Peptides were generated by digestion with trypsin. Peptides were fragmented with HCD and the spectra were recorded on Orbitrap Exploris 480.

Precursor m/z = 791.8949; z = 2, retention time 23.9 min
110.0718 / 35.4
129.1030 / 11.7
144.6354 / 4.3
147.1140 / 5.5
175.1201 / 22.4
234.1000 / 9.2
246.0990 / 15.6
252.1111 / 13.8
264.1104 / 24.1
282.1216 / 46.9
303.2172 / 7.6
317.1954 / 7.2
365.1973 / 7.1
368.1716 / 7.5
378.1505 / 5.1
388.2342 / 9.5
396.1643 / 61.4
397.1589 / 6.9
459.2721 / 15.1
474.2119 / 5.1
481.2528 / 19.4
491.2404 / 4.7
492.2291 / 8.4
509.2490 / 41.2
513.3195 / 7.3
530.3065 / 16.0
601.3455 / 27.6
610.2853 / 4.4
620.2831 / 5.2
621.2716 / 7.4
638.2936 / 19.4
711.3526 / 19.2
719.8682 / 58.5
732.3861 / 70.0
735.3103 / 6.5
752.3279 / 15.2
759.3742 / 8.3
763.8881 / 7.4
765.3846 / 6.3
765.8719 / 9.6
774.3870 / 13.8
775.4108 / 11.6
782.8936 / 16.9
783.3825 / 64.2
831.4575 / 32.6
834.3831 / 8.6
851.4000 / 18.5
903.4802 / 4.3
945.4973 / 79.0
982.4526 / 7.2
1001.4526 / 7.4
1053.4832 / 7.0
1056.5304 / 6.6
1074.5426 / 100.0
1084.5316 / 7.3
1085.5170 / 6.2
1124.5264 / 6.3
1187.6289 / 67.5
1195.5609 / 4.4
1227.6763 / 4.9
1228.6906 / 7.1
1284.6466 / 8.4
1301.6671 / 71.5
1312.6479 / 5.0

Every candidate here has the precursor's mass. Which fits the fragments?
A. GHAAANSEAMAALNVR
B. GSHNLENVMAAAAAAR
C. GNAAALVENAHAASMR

The peptide is GSHNLENVMAAAAAAR (B). Number of matched b and y ions: 3 for A, 23 for B and 2 for C.

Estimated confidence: 99%
Ions assigned: 175.12 -> y1, 317.20 -> y3, 388.23 -> y4, 459.27 -> y5, 530.31 -> y6, 601.35 -> y7, 732.39 -> y8, 831.46 -> y9, 945.50 -> y10, 1074.54 -> y11, 1187.63 -> y12, 1301.67 -> y13, 719.87 -> y14(2+), 282.12 -> b3, 396.16 -> b4, 509.25 -> b5, 638.29 -> b6, 752.33 -> b7, 851.40 -> b8, 982.45 -> b9, 1053.48 -> b10, 1124.53 -> b11, 1195.56 -> b12, 1056.53 -> y11-H2O, 1284.65 -> y13-NH3, 711.35 -> y14-NH3(2+), 264.11 -> b3-H2O, 378.15 -> b4-H2O, 491.24 -> b5-H2O, 492.23 -> b5-NH3, 620.28 -> b6-H2O, 621.27 -> b6-NH3, 735.31 -> b7-NH3, 834.38 -> b8-NH3, 368.17 -> a4, 481.25 -> a5, 782.89 -> precursor-H2O(2+), 783.38 -> precursor-NH3(2+), 252.11 -> int HN, 365.20 -> int HNL, 110.07 -> imm. H